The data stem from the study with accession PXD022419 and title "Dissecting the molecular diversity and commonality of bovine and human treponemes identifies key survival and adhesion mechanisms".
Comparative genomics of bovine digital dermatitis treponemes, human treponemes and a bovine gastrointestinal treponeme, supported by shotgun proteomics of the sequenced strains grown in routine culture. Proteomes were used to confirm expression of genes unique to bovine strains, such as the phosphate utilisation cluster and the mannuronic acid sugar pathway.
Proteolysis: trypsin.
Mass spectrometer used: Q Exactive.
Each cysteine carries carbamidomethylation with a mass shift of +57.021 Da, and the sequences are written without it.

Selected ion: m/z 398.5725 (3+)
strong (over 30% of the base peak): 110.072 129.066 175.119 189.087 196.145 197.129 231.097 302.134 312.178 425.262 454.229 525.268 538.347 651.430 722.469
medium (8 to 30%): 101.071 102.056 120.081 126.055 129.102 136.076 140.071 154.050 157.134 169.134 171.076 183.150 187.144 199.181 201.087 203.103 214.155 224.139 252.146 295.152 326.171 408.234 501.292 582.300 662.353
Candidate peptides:
#1 QITEALILHR	99%
Modifications: none
Formula: C53H92N16O15
Precursor error: +2.4 ppm
Share of listed intensity explained: 65%
Bond coverage: 6 of 9
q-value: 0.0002
Source protein: Peptide ABC transporter ATPase (TPE_2089, S6A1C2)
Protein positions: 117-126
Precursor neutral mass: 1192.696 Da
Assigned peaks:
175.12: y1
312.18: y2
425.26: y3
538.35: y4
651.43: y5
722.47: y6
295.15: y2-NH3
408.23: y3-NH3
224.14: b2-H2O
326.17: b3-NH3
454.23: b4-H2O
525.27: b5-H2O
501.29: b9-H2O++
101.07: a1
214.16: a2
201.09: internal EA
203.10: internal TE-CO
231.10: internal TE
302.13: internal TEA
102.06: E immonium
110.07: H immonium